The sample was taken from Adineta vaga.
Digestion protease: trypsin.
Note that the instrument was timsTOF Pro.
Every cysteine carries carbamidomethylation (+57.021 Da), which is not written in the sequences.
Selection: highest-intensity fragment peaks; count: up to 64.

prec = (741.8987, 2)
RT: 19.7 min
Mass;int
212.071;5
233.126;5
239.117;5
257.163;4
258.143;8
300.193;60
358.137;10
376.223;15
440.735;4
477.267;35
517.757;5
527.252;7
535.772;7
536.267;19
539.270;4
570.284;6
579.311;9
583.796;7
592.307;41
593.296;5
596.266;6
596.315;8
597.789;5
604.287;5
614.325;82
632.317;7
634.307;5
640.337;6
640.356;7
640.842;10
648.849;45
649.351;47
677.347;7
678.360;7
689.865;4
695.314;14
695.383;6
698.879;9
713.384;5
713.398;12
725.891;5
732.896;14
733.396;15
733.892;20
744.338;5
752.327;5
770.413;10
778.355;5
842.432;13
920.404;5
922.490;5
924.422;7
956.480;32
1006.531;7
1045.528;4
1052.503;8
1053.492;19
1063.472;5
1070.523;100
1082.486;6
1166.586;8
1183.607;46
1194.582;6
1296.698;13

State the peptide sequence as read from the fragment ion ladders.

At charge 2+, a precursor m/z of 741.8987 gives a neutral mass of 1481.783 Da.

Beginning at water plus a proton (19.018), read the y ions from the C-terminus:
y 376.223: +357.205 = an unread stretch
y 477.267: +101.044 = T
y 614.325: +137.058 = H
y 713.398: +99.073 = V
y 842.432: +129.034 = E
y 956.480: +114.048 = N
y 1070.523: +114.043 = N
y 1183.607: +113.084 = L/I
y 1296.698: +113.091 = L/I
What is left from the last y ion to MH+: 186.09 = a gap (could be W, or S + V, in either order)

b fragments, read from the N-terminus, starting with one proton (1.007):
b 300.193: +299.186 = an unread stretch
b 770.413: +470.220 = an unread stretch
b 1006.531: +236.118 = a gap (could be H + V, in either order)

Sequence with mass gaps: <gap 186.09>LLNNEVHT<gap 357.205>. L is written for L/I.

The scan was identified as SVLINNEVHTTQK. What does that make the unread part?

SV accounts for the 186.09 gap (calc. 186.100).
TQK accounts for the 357.205 gap (calc. 357.201).
Whole peptide: calculated 1481.784 Da, measured 1481.783.

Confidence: confident
Peak identities:
  258.143 y2-NH3
  300.193 b3
  358.137 int. NNE
  376.223 y3
  477.267 y4
  527.252 y9-NH3 2+
  583.796 y10-NH3 2+
  592.307 y10 2+
  596.315 y5-H2O
  614.325 y5
  640.337 y11-NH3 2+
  648.849 y11 2+
  649.351 y11 2+ isotope
  689.865 y12-NH3 2+
  695.383 y6-H2O
  713.398 y6
  732.896 prec-H2O 2+
  733.396 prec-H2O 2+ isotope
  733.892 prec-H2O 2+ 2nd isotope
  770.413 b7
  842.432 y7
  956.480 y8
  1006.531 b9
  1052.503 y9-H2O
  1053.492 y9-NH3
  1070.523 y9
  1166.586 y10-NH3
  1183.607 y10
  1296.698 y11